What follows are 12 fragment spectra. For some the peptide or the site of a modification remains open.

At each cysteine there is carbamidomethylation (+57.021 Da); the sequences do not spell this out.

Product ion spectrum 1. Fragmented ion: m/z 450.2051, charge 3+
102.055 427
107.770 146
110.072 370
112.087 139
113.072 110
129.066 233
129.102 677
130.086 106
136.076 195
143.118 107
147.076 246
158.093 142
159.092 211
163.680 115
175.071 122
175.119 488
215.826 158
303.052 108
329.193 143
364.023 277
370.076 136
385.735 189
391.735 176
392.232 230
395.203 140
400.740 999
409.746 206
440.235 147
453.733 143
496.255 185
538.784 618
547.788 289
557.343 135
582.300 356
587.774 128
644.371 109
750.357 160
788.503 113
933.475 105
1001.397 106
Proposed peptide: SSGLRNS[Phospho]ATGYR, 95%
PTMs: phosphorylation on S7
Theoretical neutral mass: 1347.5932 Da
Error: +0.2 ppm
Explained intensity: 33%
Protein match: Leucyl-cystinyl aminopeptidase (LNPEP, Q9UIQ6)
Residues: 85-96
Explained peaks: 175.119: y1, 395.203: y3, 496.255: y4, 587.774: y10 2+, 175.071: b2, 158.093: y1-NH3, 750.357: y7-H3PO4, 453.733: y8-H3PO4 2+, 538.784: y10-H3PO4 2+, 582.300: y11-H3PO4 2+, 147.076: a2, 112.087: imm. R-NH3, 136.076: imm. Y

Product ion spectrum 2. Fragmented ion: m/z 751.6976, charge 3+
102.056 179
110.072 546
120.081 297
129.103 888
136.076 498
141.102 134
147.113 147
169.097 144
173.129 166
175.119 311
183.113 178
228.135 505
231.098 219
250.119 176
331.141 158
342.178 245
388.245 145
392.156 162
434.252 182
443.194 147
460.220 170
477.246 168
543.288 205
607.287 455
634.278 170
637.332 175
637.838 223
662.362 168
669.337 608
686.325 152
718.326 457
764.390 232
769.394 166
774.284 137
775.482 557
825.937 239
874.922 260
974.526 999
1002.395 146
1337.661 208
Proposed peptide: INNYLTVPAHKLDS[Phospho]PTM[Oxidation]SR, 99%
PTMs: phosphorylation on S14 and oxidation on M17
Theoretical neutral mass: 2252.0661 Da
Error: +2.2 ppm
Explained intensity: 54%
Protein match: Sodium/hydrogen exchanger 1 (SLC9A1, P19634)
Residues: 680-698
Explained peaks: 175.119: y1, 607.287: y5, 774.284: y6, 1002.395: y8, 634.278: y10 2+, 718.326: y12 2+, 874.922: y15 2+, 228.135: b2, 342.178: b3, 392.156: y3-NH3, 543.288: y5-CH4SO, 1337.661: y12-H3PO4, 669.337: y12-H3PO4 2+, 686.325: y12-CH4SO 2+, 769.394: y14-H3PO4 2+, 825.937: y15-H3PO4 2+, 141.102: internal-PA-CO, 169.097: internal-PA, 434.252: internal-PAHK, 662.362: internal-PAHKLD, 110.072: imm. H, 136.076: imm. Y

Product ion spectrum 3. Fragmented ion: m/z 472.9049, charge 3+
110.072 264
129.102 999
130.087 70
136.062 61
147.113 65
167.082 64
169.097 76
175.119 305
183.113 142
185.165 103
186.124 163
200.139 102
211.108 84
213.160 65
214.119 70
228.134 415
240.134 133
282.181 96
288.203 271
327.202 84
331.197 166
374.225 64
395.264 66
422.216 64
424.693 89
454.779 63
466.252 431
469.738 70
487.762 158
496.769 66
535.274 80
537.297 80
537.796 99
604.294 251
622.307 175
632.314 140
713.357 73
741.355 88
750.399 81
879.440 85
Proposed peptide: LNVLEKSS[Phospho]PGHR, 95%
PTMs: phosphorylation on S8
Theoretical neutral mass: 1415.6922 Da
Error: +0.5 ppm
Explained intensity: 38%
Protein match: Elongation factor 1-delta (EEF1D, P29692)
Residues: 112-123
Explained peaks: 175.119: y1, 466.252: y4, 424.693: y7 2+, 228.134: b2, 327.202: b3, 535.274: y5-H3PO4, 622.307: y6-H3PO4, 750.399: y7-H3PO4, 879.440: y8-H3PO4, 496.769: y9-H3PO4 2+, 211.108: b2-NH3, 200.139: a2, 110.072: imm. H

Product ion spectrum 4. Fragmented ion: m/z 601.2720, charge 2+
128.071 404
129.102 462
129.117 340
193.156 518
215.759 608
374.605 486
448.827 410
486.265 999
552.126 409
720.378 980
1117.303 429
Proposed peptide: unknown

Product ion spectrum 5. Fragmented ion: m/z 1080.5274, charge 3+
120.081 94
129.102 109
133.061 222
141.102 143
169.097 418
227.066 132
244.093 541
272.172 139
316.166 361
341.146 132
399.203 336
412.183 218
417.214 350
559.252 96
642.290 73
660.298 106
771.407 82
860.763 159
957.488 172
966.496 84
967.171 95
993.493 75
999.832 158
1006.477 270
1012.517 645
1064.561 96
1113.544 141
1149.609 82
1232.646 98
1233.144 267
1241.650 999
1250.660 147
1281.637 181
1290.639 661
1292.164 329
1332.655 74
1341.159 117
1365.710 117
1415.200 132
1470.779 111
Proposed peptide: no peptide assigned

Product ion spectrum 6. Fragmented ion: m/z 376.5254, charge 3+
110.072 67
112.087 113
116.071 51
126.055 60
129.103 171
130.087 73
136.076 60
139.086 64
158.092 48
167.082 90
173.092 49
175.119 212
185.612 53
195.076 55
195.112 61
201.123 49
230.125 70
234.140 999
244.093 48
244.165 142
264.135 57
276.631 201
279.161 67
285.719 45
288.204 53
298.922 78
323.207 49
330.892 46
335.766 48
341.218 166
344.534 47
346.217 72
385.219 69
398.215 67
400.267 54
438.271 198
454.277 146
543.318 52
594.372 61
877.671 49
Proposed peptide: unidentified

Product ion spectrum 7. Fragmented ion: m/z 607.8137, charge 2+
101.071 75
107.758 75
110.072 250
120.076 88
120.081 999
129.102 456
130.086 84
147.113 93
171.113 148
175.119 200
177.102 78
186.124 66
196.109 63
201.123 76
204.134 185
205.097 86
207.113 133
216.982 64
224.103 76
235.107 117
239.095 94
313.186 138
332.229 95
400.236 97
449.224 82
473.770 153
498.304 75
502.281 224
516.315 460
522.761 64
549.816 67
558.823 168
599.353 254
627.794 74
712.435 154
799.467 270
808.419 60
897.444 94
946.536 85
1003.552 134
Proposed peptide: LGFSLT[Phospho]PSKGK, 98%
PTMs: phosphorylation on T6
Theoretical neutral mass: 1213.6108 Da
Error: +1.7 ppm
Explained intensity: 81%
Protein match: Coilin (COIL, P38432)
Residues: 298-308
Explained peaks: 147.113: y1, 204.134: y2, 332.229: y3, 516.315: y5, 897.444: y8, 449.224: y8 2+, 522.761: y9 2+, 171.113: b2, 129.102: y1-H2O, 130.086: y1-NH3, 186.124: y2-H2O, 498.304: y5-H2O, 599.353: y6-H3PO4, 712.435: y7-H3PO4, 799.467: y8-H3PO4, 400.236: y8-H3PO4 2+, 946.536: y9-H3PO4, 473.770: y9-H3PO4 2+, 1003.552: y10-H3PO4, 502.281: y10-H3PO4 2+, 558.823: precursor-H3PO4 2+, 177.102: internal-GF-CO, 201.123: internal-SL, 205.097: internal-GF, 207.113: internal-FS-CO, 235.107: internal-FS, 313.186: internal-PSK, 120.081: imm. F

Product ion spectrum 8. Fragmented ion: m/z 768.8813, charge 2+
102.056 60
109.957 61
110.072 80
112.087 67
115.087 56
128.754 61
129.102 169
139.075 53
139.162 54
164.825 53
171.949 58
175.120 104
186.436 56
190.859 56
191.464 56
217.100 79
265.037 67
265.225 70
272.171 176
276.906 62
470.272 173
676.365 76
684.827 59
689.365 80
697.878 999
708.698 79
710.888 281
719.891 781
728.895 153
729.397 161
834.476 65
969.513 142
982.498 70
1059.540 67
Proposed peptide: unassigned

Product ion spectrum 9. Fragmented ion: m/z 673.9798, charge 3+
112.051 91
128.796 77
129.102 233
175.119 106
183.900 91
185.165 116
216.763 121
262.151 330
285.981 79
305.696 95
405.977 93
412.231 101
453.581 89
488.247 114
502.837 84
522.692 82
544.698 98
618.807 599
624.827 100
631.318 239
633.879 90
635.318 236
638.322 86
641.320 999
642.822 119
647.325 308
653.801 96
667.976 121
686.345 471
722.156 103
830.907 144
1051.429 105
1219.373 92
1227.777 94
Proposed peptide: no reliable match

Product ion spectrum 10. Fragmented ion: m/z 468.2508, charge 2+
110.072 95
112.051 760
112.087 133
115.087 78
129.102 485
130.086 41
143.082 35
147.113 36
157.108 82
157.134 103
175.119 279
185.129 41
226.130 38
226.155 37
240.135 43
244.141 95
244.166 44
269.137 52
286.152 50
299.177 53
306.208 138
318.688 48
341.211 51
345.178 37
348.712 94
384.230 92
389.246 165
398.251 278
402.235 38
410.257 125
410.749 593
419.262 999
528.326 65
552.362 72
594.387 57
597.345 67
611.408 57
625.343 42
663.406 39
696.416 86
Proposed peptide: ALPRRS[Phospho]R, 65%; else RALPRS[Phospho]R, 15%
Explained peaks (best match): 175.119: y1, 185.129: b2, 594.387: b5, 157.108: y1-H2O, 244.141: y2-H3PO4, 663.406: b6-H3PO4, 157.134: a2, 419.262: precursor-H3PO4 2+, 410.257: internal-PRR, 112.087: imm. R-NH3

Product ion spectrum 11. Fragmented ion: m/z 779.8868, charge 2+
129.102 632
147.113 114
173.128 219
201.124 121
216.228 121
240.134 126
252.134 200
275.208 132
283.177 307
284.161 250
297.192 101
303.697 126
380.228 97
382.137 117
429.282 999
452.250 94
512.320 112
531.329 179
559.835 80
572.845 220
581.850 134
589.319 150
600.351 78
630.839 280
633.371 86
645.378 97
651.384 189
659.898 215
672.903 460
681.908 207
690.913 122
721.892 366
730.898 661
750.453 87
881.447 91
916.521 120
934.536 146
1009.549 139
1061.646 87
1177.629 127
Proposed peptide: TVT[Phospho]PAKAVTT[Phospho]PGKK, 95%
PTMs: phosphorylation on T3 and phosphorylation on T10
Theoretical neutral mass: 1557.7569 Da
Error: +1.4 ppm
Explained intensity: 60%
Protein match: Nucleolin (NCL, P19338)
Residues: 97-110
Explained peaks: 147.113: y1, 275.208: y2, 429.282: y4, 881.447: y8, 1009.549: y9, 1177.629: y11, 589.319: y11 2+, 201.124: b2, 382.137: b3, 129.102: y1-H2O, 512.320: y5-H3PO4, 630.839: y12-H3PO4 2+, 284.161: b3-H3PO4, 452.250: b5-H3PO4, 651.384: b7-H3PO4, 750.453: b8-H3PO4, 173.128: a2, 730.898: precursor-H3PO4 2+, 283.177: internal-PGK, 297.192: internal-PAK

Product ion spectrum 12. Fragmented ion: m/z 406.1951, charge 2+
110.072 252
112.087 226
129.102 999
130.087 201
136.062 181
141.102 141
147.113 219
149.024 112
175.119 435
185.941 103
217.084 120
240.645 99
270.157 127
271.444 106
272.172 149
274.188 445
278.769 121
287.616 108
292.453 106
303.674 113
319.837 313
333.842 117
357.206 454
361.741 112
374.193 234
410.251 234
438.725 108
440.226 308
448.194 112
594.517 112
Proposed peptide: unknown

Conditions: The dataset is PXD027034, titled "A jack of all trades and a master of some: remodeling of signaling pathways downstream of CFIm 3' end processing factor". Sample source (organism): Homo sapiens. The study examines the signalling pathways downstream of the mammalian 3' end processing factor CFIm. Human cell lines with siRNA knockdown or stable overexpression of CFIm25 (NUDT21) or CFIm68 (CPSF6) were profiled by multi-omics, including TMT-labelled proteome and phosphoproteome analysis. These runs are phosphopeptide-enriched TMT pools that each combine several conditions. Instrument = Q Exactive HF.